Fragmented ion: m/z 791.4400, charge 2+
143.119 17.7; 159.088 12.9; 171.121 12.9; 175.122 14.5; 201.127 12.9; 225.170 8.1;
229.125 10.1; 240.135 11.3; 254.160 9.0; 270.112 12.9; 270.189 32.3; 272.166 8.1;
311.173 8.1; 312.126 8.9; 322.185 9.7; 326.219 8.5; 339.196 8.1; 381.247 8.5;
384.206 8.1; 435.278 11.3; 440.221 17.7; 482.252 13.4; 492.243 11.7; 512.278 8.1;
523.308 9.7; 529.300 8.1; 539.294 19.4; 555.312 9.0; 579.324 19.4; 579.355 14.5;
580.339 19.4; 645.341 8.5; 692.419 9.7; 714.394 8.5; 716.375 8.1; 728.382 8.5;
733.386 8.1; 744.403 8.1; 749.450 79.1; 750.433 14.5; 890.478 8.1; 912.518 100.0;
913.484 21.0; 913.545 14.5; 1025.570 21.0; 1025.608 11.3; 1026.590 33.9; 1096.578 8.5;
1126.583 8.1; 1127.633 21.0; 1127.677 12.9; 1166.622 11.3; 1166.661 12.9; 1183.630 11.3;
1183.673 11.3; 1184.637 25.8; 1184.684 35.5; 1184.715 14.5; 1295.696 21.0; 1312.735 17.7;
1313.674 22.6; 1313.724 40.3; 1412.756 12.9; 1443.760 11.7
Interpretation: GLVEGTLYGLGSLFR
Reliability: strong, 90%
Also possible: n/a
Elemental formula: C73H116N18O21; Mass error: +5.8 ppm; Matched intensity: 35%; Measured neutral mass: 1580.865 Da; Order not shown by the fragments: G1-E4, G5-T6, G11-S12
Fragment assignments:
143.119 17.7 [a2]; 159.088 12.9 [?]; 171.121 12.9 [?]; 175.122 14.5 [y1]; 201.127 12.9 [?]; 225.170 8.1 [?];
229.125 10.1 [?]; 240.135 11.3 [?]; 254.160 9.0 [?]; 270.112 12.9 [?]; 270.189 32.3 [?]; 272.166 8.1 [?];
311.173 8.1 [?]; 312.126 8.9 [?]; 322.185 9.7 [y2]; 326.219 8.5 [?]; 339.196 8.1 [?]; 381.247 8.5 [?];
384.206 8.1 [?]; 435.278 11.3 [y3]; 440.221 17.7 [?]; 482.252 13.4 [?]; 492.243 11.7 [?]; 512.278 8.1 [?];
523.308 9.7 [?]; 529.300 8.1 [?]; 539.294 19.4 [b6-H2O]; 555.312 9.0 [y10-NH3++]; 579.324 19.4 [y5]; 579.355 14.5 [?];
580.339 19.4 [?]; 645.341 8.5 [?]; 692.419 9.7 [y6]; 714.394 8.5 [?]; 716.375 8.1 [?]; 728.382 8.5 [?];
733.386 8.1 [?]; 744.403 8.1 [?]; 749.450 79.1 [y7]; 750.433 14.5 [?]; 890.478 8.1 [b9]; 912.518 100.0 [y8];
913.484 21.0 [?]; 913.545 14.5 [?]; 1025.570 21.0 [y9]; 1025.608 11.3 [?]; 1026.590 33.9 [?]; 1096.578 8.5 [?];
1126.583 8.1 [?]; 1127.633 21.0 [?]; 1127.677 12.9 [?]; 1166.622 11.3 [y11-NH3]; 1166.661 12.9 [?]; 1183.630 11.3 [y11];
1183.673 11.3 [?]; 1184.637 25.8 [?]; 1184.684 35.5 [?]; 1184.715 14.5 [?]; 1295.696 21.0 [y12-NH3]; 1312.735 17.7 [?];
1313.674 22.6 [?]; 1313.724 40.3 [?]; 1412.756 12.9 [?]; 1443.760 11.7 [?]

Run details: Biological source: Chlamydomonas reinhardtii. Sample details: strain: CC-2895 6145c mt-; genotype: wild type; material: cells; medium: Tris-acetate-phosphate (TAP); time: mid-log phase; treatment: N-propargylmaleimide labelling. Enzymatic digestion was performed using trypsin. Instrument used: TripleTOF 5600.